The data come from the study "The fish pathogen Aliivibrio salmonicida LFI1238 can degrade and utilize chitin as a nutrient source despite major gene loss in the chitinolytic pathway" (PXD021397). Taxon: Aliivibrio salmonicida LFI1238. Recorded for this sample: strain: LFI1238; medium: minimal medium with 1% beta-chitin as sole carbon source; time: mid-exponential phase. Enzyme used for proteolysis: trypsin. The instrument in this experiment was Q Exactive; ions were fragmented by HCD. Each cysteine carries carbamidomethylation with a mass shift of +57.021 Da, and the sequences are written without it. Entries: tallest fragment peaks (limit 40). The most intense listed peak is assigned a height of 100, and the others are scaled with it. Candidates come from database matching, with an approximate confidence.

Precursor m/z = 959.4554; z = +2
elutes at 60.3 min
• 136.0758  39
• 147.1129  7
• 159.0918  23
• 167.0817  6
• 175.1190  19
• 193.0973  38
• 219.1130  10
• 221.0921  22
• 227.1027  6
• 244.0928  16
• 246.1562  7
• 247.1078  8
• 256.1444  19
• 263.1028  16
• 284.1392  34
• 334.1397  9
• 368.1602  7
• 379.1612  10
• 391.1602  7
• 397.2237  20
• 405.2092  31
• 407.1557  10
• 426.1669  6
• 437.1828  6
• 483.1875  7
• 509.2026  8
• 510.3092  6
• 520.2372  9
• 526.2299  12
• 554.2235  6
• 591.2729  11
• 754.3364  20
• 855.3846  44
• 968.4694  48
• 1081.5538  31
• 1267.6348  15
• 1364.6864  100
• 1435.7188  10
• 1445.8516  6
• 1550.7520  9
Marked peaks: Y immonium = 136.0758, W immonium = 159.0918, y1 = 175.1190, a2 = 193.0973, b2 = 221.0921, int(PW-CO) = 256.1444, int(FD) = 263.1028, int(PW) = 284.1392, int(FDA) = 334.1397, b3 = 368.1602, int(PWL) = 397.2237, y3 = 405.2092, int(YFD) = 426.1669, b4 = 483.1875, int(PWLL) = 510.3092, y4 = 520.2372, a5 = 526.2299, b5 = 554.2235, y5 = 591.2729, y6 = 754.3364, y7 = 855.3846, y8 = 968.4694, y9 = 1081.5538, y10 = 1267.6348, y11 = 1364.6864, y12 = 1435.7188, y13 = 1550.7520
Proposed peptides:
* GYFDAPWLLTYADTER: secure
Modifications: none
Chemical formula: C90H124N20O27
Calculated mass: 1916.8945 Da
Precursor error: +0.9 ppm
Explained intensity: 85%
Backbone bonds with an ion: 13 of 15
Protein's organism: Aliivibrio salmonicida
Neutral mass: 1916.896 Da
Order not shown by the fragments: G1-Y2, T14-E15